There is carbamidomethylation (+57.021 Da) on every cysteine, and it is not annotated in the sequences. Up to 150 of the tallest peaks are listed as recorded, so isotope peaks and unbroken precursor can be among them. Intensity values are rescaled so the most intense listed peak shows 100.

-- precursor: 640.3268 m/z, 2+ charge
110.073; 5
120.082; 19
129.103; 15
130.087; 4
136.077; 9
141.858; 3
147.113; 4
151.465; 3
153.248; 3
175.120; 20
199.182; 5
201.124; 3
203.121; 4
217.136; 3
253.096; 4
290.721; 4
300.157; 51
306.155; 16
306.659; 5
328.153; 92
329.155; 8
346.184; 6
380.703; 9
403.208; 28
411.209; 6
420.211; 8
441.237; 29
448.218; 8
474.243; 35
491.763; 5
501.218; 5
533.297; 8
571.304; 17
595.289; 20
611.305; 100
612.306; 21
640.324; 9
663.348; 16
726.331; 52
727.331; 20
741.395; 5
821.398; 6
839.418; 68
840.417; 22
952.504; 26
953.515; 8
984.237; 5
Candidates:
* (+42.01)-GDLILDHAGGNR (confidence 99%)
PTMs: acetylation on the N-terminus
Chemical formula: C53H86N18O19
Error: +5.8 ppm
Source protein: Uracil phosphoribosyltransferase homolog (UPRT, Q96BW1)
Protein positions: 32-43
Peak identities: [(110.073, "H immonium"), (175.120, "y1"), (253.096, "internal DH"), (300.157, "a3"), (306.155, "y6^2"), (306.659, "y6^2 iso1"), (328.153, "b3"), (329.155, "b3 iso1"), (346.184, "y3"), (403.208, "y4"), (411.209, "y8-18^2"), (420.211, "y8^2"), (441.237, "b4"), (474.243, "y5"), (533.297, "y10^2"), (611.305, "y6"), (612.306, "y6 iso1"), (640.324, "precursor^2"), (726.331, "y7"), (727.331, "y7 iso1"), (821.398, "y8-18"), (839.418, "y8"), (840.417, "y8 iso1"), (952.504, "y9"), (953.515, "y9 iso1")]

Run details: The sample derives from Homo sapiens. Peptides were fragmented with HCD.